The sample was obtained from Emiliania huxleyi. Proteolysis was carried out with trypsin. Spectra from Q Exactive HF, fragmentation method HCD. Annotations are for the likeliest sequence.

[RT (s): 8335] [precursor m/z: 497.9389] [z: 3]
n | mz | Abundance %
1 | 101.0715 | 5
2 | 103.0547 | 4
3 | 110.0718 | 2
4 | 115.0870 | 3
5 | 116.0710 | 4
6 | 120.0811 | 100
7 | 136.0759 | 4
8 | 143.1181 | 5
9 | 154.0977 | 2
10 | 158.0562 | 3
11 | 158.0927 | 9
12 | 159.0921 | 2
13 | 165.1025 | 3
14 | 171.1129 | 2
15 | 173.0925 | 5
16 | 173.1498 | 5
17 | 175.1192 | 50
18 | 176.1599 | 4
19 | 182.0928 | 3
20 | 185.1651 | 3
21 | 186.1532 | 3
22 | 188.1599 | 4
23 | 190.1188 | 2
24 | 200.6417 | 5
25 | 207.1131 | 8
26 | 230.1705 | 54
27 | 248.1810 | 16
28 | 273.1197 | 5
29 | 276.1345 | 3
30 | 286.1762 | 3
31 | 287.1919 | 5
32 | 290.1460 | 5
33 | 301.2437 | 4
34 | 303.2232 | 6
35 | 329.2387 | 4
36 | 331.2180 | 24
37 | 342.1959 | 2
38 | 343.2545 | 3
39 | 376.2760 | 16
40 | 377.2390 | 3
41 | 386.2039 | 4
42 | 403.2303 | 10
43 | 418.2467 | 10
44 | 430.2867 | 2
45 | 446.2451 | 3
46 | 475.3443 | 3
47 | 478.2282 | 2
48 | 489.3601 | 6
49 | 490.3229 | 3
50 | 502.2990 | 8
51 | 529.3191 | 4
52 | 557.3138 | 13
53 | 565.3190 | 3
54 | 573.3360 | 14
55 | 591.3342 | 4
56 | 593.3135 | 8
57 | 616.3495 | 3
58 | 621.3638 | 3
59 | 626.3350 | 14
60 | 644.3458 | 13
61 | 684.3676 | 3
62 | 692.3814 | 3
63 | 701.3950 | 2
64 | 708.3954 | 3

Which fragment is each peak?
175.12: y1 +R; 290.15: y2 +D; 403.23: y3 +L; 502.30: y4 +V; 573.34: y5 +A; 701.40: y6 +Q; 331.22: b1 +[+229.1629]-T; 557.31: b3 +PE; 644.35: b4 +S; 158.09: y1-NH3; 273.12: y2-NH3; 386.20: y3-NH3; 684.37: y6-NH3; 342.20: y6-H2O++; 626.34: b4-H2O; 303.22: a1; 529.32: a3; 616.35: a4; 143.12: internal AV-CO; 171.11: internal AV; 276.13: internal FQ; 101.07: Imm-Q; 120.08: Imm-F; 230.17: cleaved tag

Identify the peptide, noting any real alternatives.
[+229.1629]-TPESFQAVLDR, probability 99%

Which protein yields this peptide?
2-dehydro-3-deoxyphosphogluconate aldolase (EMIHUDRAFT_435466, R1ELP3), residues 9 to 19.

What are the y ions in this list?
y1, y2, y3, y4, y5 and y6.

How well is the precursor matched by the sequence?
We calculate m/z 497.9383, so the error is +1.1 ppm.

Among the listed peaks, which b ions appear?
b1, b3 and b4.